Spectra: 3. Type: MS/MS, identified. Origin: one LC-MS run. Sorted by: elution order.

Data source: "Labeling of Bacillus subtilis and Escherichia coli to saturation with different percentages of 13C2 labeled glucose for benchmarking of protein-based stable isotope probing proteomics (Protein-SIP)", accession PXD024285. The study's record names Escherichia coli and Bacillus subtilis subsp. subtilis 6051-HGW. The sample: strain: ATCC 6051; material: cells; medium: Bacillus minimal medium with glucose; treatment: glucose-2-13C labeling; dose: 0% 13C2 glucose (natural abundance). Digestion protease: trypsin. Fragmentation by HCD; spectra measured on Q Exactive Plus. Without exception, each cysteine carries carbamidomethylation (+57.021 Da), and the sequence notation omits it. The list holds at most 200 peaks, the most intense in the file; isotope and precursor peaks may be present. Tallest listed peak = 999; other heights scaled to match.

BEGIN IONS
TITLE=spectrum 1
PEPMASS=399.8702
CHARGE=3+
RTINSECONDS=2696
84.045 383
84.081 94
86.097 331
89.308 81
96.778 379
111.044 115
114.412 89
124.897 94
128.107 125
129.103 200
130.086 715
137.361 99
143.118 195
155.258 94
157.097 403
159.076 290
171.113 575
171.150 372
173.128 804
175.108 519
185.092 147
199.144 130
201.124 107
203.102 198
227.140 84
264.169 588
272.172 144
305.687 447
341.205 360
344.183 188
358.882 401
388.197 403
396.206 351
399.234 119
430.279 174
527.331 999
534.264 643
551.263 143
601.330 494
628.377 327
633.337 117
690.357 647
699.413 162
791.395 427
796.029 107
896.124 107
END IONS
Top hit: SAFTRVMEEK, probability 0.85
Modified residues: none | Molecular formula: C51H84N14O17S | Explained intensity: 22% | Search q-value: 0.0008 | Protein: Permease IIC component (B4122_4956, A0AAP1H5T3)
Identified fragments: imm(E-H2O) 84.045, imm(K-NH3) 84.081, y1-H2O+ 129.103, y1-NH3+ 130.086, b2+ 159.076, y3++ 203.102, b7-H2O++ 388.197, y6++ 396.206, y6+ 791.395

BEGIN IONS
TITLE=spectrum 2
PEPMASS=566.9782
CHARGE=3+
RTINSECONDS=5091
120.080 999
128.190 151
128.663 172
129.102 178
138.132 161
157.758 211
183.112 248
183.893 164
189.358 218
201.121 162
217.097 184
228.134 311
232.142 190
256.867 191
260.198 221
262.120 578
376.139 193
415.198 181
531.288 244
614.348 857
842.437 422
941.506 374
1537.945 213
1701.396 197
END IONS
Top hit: FNLGVVQVNNPQELK, probability 0.90
Modified residues: none | Molecular formula: C76H123N21O23 | Explained intensity: 62% | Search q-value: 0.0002 | Protein: Flagellar hook-basal body complex protein FlhP (flhP, P39753)
Identified fragments: imm(F) 120.080, y1-H2O+ 129.102, int(NL) 228.134, y2+ 260.198, b2+ 262.120, b4-NH3+ 415.198, b5+ 531.288, y5+ 614.348, y7+ 842.437, y8+ 941.506

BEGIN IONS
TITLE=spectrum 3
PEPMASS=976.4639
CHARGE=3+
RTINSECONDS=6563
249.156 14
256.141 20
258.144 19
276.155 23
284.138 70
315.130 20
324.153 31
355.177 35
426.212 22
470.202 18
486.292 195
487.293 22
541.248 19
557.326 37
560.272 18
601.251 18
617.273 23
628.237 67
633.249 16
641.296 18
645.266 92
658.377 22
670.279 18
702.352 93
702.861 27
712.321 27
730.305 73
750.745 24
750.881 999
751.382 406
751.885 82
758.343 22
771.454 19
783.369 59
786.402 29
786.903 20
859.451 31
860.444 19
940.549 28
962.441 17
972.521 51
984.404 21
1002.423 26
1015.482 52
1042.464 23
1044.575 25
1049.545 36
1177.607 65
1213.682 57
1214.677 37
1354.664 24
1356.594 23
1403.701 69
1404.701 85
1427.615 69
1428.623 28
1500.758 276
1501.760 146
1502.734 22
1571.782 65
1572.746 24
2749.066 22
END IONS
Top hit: ANECGILEDPWAAPPEGAYDLTAPLEK, probability 0.99
Modified residues: only the fixed ones | Molecular formula: C130H195N31O44S | Explained intensity: 82% | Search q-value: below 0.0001 | Protein: Argininosuccinate synthase (argG, O34347)
Identified fragments: int(PW-CO) 256.141, y2-H2O+ 258.144, y2+ 276.155, int(PW) 284.138, b3+ 315.130, int(PPE) 324.153, int(PWA) 355.177, int(PWAA) 426.212, int(DPWA) 470.202, y4+ 486.292, y4+ M+1 487.293, y5+ 557.326, a6+ 617.273, b6-NH3+ 628.237, int(PEGAYD) 633.249, b6+ 645.266, y6+ 658.377, y13++ 702.352, y14++ 750.881, y14++ M+1 751.382, y14++ M+2 751.885, b7+ 758.343, y7+ 771.454, y15++ 786.402, y15++ M+1 786.903, b9-H2O+ 984.404, b9+ 1002.423, y9+ 1049.545, y11+ 1177.607, b12+ 1356.594, y13+ 1403.701, y13+ M+1 1404.701, b13+ 1427.615, b13+ M+1 1428.623, y14+ 1500.758, y14+ M+1 1501.760, y15+ 1571.782